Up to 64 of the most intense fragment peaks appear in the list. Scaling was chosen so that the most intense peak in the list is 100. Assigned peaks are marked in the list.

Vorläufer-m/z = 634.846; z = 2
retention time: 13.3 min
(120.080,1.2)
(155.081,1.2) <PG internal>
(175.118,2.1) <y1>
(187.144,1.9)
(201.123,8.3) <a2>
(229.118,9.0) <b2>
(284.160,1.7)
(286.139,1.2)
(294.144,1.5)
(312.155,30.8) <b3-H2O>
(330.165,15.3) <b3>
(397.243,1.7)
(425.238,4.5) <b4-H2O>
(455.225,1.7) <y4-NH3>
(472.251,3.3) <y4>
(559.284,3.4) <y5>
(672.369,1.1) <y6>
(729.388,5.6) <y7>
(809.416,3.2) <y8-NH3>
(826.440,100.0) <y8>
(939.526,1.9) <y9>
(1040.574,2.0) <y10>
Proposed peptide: DLTIPGLSPAER 0.99
Mods: none
Formula: C55H93N15O19
Monoisotopic mass: 1267.6772 Da
Cleavages seen: 8 of 11
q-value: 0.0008
Precursor neutral mass: 1267.677 Da
Order not fixed by the main ion series: D1-L2, P9-E11

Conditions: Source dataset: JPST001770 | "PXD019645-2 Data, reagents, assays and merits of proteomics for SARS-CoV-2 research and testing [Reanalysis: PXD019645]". Enzyme used for proteolysis: trypsin. MS used: Orbitrap Fusion Lumos.